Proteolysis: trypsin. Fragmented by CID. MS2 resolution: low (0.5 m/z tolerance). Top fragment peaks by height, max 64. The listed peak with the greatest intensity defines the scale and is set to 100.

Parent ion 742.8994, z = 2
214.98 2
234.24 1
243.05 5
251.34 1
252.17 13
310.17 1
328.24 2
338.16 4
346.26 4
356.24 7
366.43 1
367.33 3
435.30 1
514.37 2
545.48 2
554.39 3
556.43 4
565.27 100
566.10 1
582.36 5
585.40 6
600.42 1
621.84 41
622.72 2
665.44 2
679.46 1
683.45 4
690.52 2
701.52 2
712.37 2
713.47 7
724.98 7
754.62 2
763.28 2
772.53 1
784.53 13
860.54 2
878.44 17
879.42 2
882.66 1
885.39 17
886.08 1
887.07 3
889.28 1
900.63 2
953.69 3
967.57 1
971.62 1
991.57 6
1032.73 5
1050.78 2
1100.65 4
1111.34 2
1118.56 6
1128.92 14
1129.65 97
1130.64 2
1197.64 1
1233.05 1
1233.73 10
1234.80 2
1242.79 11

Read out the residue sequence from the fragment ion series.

Precursor at m/z 742.8994 and 2+, hence neutral mass 1483.784 Da.

Reading the y ions from the C-terminus, with water plus a proton (19.018) as the start:
y ion 252.17: +233.15 = a gap that this step does not resolve
y ion 367.33: +115.16 = D
y ion 514.37: +147.04 = F
y ion 585.40: +71.03 = A
y ion 713.47: +128.07 = K/Q
y ion 784.53: +71.06 = A
y ion 885.39: +100.86 = T
y ion 1032.73: +147.34 = F
y ion 1129.65: +96.92 = P
y ion 1242.79: +113.14 = L/I
Subtract the last y ion from the whole peptide (MH+): 242.00 = a gap that fits E + L/I, or K/Q + N (order open)

b ladder as read from the N-terminus, with a proton (1.007) as the base:
b2 243.05: +242.04 = a gap that fits E + L/I, or K/Q + N (order open)
b3 356.24: +113.19 = L/I
b ion 900.63: +544.39 = a gap that this step does not resolve
b ion 1118.56: +217.93 = a gap that fits A + F, or A + M(+15.99), or M + S (order open)
b ion 1233.73: +115.17 = D
Delta mass, final b ion to full peptide (MH+ minus water): 233.05 = a gap that this step does not resolve

From these steps alone: <242.04>LPFTA(K/Q)AFD<233.15>. L is written for L/I.

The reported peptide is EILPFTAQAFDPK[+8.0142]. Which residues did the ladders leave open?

The gap of 242.04 is EI, calculated 242.127.
The gap of 233.15 is PK[+8.0142], calculated 233.162.
Whole peptide: calculated 1483.780 Da, measured 1483.784.

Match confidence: very high
Ions assigned:
- b2, 243.05
- y2, 252.17
- a3, 328.24
- b3-18, 338.16
- b3, 356.24
- y3, 367.33
- y4, 514.37
- y10^2, 565.27
- b5-18, 582.36
- y5, 585.40
- y11^2, 621.84
- b6-18, 683.45
- y6, 713.47
- b7-18, 754.62
- y7, 784.53
- y8, 885.39
- b8, 900.63
- b9-18, 953.69
- y9, 1032.73
- b10-18, 1100.65
- b10, 1118.56
- y10, 1129.65
- y10 isotope, 1130.64
- b11, 1233.73
- b11 isotope, 1234.80
- y11, 1242.79